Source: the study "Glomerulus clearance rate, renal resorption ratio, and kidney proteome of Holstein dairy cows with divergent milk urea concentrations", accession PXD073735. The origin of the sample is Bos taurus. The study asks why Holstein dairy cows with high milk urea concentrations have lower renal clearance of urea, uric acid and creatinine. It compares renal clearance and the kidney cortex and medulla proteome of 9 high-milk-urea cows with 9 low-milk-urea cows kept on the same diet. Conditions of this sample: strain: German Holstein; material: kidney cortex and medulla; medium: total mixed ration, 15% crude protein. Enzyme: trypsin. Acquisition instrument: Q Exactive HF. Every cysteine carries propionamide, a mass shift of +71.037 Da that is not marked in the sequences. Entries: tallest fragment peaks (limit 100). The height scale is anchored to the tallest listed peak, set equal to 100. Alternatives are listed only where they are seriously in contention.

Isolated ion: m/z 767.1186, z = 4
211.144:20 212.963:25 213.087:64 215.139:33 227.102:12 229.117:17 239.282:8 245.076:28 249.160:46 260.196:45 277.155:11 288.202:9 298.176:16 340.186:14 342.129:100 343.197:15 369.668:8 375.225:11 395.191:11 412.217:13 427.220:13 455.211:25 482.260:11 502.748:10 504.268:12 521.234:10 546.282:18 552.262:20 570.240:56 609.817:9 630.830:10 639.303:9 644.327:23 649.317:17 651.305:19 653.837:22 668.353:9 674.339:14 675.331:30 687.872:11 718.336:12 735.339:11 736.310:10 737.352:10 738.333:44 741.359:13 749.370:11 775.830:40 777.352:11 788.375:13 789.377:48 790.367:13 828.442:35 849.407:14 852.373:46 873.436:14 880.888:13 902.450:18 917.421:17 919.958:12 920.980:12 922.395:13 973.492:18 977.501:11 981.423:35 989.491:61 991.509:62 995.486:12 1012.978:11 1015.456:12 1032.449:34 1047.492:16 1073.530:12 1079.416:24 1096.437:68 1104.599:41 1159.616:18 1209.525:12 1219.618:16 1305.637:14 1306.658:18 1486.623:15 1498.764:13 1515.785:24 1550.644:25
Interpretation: TLQKLDEYLNSPLPDEIDENSM[+15.9949]EDIK - very strong, 99%
Modifications: oxidation on M22
Matched intensity: 54%
Bond coverage: 17 of 25
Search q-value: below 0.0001
From protein: Chloride intracellular channel protein 4 (CLIC4, Q9XSA7)
Position in protein: 147-172
Species: Bos taurus
Residues the ladder does not order: T1-L2, K4-E7, P12-L13, P14-E16, I25-K26
Ion assignments:
  260.20 y(2)
  375.23 y(3)
  504.27 y(4)
  651.31 y(5)
  738.33 y(6)
  369.67 y(6) 2+
  852.37 y(7)
  981.42 y(8)
  1096.44 y(9)
  1209.53 y(10)
  1550.64 y(13)
  775.83 y(13) 2+
  880.89 y(15) 2+
  215.14 b(2)
  343.20 b(3)
  828.44 b(7)
  991.51 b(8)
  1104.60 b(9)
  609.82 b(10) 2+
  1515.79 b(13)
  674.34 y(6)-CH4SO
  788.38 y(7)-CH4SO
  917.42 y(8)-CH4SO
  1032.45 y(9)-CH4SO
  1079.42 y(9)-NH3
  973.49 b(8)-H2O
  644.33 b(11)-H2O 2+
  1498.76 b(13)-NH3
  919.96 b(16)-H2O 2+
  298.18 SPL internal
  342.13 PDE internal
  412.22 LNSP internal
  455.21 LPDE internal
  552.26 PLPDE internal
  570.24 PDEID internal